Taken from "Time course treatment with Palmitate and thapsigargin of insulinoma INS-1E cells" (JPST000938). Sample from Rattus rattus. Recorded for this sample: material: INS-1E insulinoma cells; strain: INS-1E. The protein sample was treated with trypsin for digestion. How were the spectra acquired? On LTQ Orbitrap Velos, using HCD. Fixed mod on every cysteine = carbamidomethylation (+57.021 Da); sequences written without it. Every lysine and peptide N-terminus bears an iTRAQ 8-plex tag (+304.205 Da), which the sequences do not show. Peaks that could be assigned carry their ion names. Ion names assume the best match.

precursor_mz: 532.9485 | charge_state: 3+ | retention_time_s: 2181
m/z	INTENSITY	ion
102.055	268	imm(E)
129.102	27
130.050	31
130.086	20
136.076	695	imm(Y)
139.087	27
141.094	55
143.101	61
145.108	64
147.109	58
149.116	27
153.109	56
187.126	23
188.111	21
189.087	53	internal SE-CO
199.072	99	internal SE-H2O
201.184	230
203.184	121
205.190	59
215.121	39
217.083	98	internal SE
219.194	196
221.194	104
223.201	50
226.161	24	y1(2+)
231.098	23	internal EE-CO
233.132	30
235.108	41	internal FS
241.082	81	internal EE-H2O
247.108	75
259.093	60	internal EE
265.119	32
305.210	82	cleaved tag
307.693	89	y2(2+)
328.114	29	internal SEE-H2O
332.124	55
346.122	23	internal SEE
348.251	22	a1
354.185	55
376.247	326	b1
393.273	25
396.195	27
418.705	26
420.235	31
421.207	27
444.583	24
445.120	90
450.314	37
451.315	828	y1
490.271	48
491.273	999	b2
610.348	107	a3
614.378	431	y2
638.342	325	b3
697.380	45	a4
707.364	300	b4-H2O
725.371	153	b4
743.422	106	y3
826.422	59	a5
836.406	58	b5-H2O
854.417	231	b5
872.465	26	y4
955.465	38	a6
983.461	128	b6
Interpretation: ADFSEEYK
Match probability: 99%
Molecular formula: C58[13C]14H109N15[15N]2O23; Mass error: -3.5 ppm; Intensity explained: 76%; Neutral mass: 1595.824 Da; Residues the ladder does not order: none